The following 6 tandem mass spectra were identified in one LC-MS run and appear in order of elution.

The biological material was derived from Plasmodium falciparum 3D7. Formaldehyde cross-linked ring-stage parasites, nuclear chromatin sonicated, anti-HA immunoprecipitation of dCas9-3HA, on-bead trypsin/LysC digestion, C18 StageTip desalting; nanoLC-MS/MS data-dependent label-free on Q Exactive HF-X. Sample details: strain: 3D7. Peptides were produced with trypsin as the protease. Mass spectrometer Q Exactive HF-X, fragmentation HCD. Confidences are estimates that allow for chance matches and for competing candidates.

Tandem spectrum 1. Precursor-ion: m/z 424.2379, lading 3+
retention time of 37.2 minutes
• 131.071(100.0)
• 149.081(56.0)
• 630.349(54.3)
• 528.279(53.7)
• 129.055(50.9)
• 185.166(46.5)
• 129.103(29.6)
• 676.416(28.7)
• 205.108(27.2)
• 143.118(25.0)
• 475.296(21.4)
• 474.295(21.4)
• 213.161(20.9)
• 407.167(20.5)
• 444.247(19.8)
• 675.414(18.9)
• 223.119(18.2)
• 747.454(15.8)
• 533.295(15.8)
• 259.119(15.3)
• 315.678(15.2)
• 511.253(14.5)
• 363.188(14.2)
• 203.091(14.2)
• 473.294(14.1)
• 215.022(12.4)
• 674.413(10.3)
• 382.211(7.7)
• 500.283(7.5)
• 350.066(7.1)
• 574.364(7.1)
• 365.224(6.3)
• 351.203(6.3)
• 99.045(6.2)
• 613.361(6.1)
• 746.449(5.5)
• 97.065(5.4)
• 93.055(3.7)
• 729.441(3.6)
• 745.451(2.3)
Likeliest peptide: KGVNEIPGLTDK
Assignment confidence: high, 90%
Not ruled out: nothing close
Modifications: none | Matched intensity: 26% | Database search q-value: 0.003 | Observed mass: 1269.692 Da
Peak annotations: y3 at 363.188 | y5 at 533.295 | y6 at 630.349 | y6²⁺ at 315.678 | b5 at 528.279 | y1-H2O at 129.103 | b4-NH3 at 382.211 | b5-NH3 at 511.253 | a5 at 500.283

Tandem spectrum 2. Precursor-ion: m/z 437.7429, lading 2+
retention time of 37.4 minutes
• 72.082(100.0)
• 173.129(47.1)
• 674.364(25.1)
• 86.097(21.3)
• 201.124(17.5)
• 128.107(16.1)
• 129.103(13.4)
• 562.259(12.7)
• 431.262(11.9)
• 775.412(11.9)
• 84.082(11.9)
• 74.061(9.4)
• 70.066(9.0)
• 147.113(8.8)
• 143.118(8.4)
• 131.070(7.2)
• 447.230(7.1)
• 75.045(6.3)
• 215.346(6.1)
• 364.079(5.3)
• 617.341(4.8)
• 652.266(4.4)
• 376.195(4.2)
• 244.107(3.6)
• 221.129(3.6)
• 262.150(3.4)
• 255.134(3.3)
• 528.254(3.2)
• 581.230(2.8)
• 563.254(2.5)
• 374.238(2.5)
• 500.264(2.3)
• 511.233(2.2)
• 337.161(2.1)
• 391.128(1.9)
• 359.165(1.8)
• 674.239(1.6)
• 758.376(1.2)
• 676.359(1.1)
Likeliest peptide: KEWGNIK
Assignment confidence: high, 90%
Not ruled out: nothing close
Modifications: none | Matched intensity: 18% | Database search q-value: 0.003 | Observed mass: 873.471 Da
Peak annotations: y1 at 147.113 | y3 at 374.238 | y4 at 431.262 | y5 at 617.341 | y1-H2O at 129.103 | imm K-NH3 at 84.082 | imm L/I at 86.097

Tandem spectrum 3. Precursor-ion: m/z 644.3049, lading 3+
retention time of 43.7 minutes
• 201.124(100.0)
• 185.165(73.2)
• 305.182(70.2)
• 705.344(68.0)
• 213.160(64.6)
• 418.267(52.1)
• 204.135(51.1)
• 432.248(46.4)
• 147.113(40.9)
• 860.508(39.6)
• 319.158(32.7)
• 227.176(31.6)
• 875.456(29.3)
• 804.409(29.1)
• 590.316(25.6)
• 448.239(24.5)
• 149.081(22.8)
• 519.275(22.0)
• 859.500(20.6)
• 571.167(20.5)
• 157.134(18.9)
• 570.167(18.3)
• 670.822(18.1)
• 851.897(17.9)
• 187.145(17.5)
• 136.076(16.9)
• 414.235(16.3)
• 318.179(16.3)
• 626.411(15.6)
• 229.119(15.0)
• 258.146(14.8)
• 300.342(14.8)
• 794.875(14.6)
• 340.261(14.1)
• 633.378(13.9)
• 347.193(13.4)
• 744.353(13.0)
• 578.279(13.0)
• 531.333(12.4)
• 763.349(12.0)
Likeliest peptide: DINTFFDDEKKGESTGK
Assignment confidence: very high, 99%
Not ruled out: nothing close
Modifications: none | Matched intensity: 30% | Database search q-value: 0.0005 | Observed mass: 1929.893 Da
Peak annotations: y1 at 147.113 | y2 at 204.135 | y3 at 305.182 | y6 at 578.279 | y12²⁺ at 670.822 | y13²⁺ at 744.353 | y14²⁺ at 794.875 | y15²⁺ at 851.897 | b2 at 229.119 | a2 at 201.124

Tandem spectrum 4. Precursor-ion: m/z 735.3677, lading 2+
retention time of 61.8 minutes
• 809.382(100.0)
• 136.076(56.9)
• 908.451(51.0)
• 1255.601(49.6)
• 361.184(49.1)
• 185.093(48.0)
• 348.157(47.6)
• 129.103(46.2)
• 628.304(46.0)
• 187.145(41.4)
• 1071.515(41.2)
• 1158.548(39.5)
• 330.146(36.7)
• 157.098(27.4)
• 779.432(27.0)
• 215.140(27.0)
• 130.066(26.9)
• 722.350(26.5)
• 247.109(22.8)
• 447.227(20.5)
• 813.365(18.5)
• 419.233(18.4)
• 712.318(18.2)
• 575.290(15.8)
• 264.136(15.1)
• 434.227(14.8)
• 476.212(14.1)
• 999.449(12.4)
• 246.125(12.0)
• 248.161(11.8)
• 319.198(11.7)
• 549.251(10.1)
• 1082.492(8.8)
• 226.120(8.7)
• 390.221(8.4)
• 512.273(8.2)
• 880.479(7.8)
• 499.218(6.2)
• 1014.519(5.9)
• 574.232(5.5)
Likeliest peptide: ITPSYVSFVDGER
Assignment confidence: very high, 99%
Not ruled out: nothing close
Modifications: none | Matched intensity: 68% | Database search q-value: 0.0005 | Observed mass: 1468.721 Da
Peak annotations: y3 at 361.184 | y4 at 476.212 | y6 at 722.350 | y7 at 809.382 | y8 at 908.451 | y9 at 1071.515 | y10 at 1158.548 | y11 at 1255.601 | y11²⁺ at 628.304 | b2 at 215.140 | a2 at 187.145 | internal PS-CO at 157.098 | internal PS at 185.093 | internal PSY-H2O at 330.146 | internal PSY at 348.157 | internal PSYV at 447.227 | imm Y at 136.076

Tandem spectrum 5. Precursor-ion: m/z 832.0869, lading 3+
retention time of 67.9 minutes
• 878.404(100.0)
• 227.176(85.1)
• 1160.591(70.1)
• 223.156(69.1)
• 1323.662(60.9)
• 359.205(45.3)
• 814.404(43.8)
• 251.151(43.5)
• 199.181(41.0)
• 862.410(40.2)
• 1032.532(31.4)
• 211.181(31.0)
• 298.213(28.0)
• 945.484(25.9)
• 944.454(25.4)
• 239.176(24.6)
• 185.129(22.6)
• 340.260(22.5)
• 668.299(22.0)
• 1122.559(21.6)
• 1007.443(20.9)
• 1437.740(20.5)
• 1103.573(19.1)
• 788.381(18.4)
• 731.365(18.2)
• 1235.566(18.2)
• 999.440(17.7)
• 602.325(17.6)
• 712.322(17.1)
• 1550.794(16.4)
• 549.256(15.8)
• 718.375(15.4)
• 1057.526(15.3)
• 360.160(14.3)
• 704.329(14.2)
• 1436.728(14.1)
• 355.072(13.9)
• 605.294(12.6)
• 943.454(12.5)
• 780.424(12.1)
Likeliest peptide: HISSNEYIIEDSFKLLNSEQK
Assignment confidence: high, 90%
Not ruled out: nothing close
Modifications: none | Matched intensity: 24% | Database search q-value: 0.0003 | Observed mass: 2493.239 Da
Peak annotations: y5 at 605.294 | y6 at 718.375 | y12 at 1437.740 | y13 at 1550.794 | y19²⁺ at 1122.559 | b2 at 251.151 | b6 at 668.299 | b8 at 944.454 | b9 at 1057.526 | b16²⁺ at 945.484 | a2 at 223.156

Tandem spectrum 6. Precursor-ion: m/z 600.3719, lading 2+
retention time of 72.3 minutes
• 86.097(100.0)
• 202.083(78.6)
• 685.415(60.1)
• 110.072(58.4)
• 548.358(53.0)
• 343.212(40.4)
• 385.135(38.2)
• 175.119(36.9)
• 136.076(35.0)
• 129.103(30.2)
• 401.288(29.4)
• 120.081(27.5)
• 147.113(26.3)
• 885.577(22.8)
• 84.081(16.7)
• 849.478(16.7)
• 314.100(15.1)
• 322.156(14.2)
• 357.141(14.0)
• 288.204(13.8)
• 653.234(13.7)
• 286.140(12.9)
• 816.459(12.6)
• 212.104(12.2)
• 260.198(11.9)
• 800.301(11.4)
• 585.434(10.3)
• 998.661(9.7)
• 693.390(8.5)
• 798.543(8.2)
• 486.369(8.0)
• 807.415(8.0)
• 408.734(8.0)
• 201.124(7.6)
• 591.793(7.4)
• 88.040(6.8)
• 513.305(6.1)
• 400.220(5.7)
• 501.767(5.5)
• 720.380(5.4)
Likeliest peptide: SNLSNVVLLLK
Assignment confidence: very high, 99%
Not ruled out: nothing close
Modifications: none | Matched intensity: 36% | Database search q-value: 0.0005 | Observed mass: 1198.729 Da
Peak annotations: y1 at 147.113 | y2 at 260.198 | y4 at 486.369 | y5 at 585.434 | y7 at 798.543 | y8 at 885.577 | y9 at 998.661 | b2 at 202.083 | y1-H2O at 129.103 | internal SNVV at 400.220 | imm K-NH3 at 84.081 | imm L/I at 86.097